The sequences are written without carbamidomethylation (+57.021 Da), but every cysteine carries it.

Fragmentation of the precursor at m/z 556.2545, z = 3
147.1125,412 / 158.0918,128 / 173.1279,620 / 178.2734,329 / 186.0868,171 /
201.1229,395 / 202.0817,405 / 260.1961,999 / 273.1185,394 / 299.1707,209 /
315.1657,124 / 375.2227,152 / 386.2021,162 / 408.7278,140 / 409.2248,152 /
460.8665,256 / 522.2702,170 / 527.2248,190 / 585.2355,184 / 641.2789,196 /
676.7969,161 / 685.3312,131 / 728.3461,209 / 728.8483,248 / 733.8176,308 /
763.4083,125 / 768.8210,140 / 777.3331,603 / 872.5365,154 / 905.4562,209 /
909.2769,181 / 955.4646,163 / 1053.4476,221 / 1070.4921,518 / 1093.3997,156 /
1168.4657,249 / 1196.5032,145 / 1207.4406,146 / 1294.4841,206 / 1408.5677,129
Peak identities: y2 (260.1961), a2 (173.1279), y14^2+ (777.3331), y10-H3PO4 (1070.4921), y1 (147.1125), internal-SN (202.0817), b2 (201.1229), internal-SNA (273.1185), y13^2+ (733.8176), y10 (1168.4657), y14-H3PO4^2+ M+1 (728.8483), y9 (1053.4476), y14-H3PO4^2+ (728.3461), internal-NAL (299.1707), y11^2+ (641.2789), y9^2+ (527.2248), internal-NA (186.0868), y9-H3PO4 (955.4646), b4 (386.2021), y12^2+ (676.7969), y3 (375.2227), y14-NH3^2+ (768.8210), internal-NA-CO (158.0918), b3 (315.1657)
Peptide candidates:
#1 ISNALDGSHS(ph)VMDLK [70%]
#2 ISNALDGS(ph)HSVMDLK [30%]
Precursor neutral mass: 1665.742 Da

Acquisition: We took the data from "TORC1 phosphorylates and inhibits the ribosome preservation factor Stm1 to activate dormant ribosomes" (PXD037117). Species listed for the study: Saccharomyces cerevisiae and Homo sapiens. The sample: extract: phosphopeptides (Fe(III)-IMAC enrichment). Measurements were performed with Orbitrap Fusion Lumos as the instrument.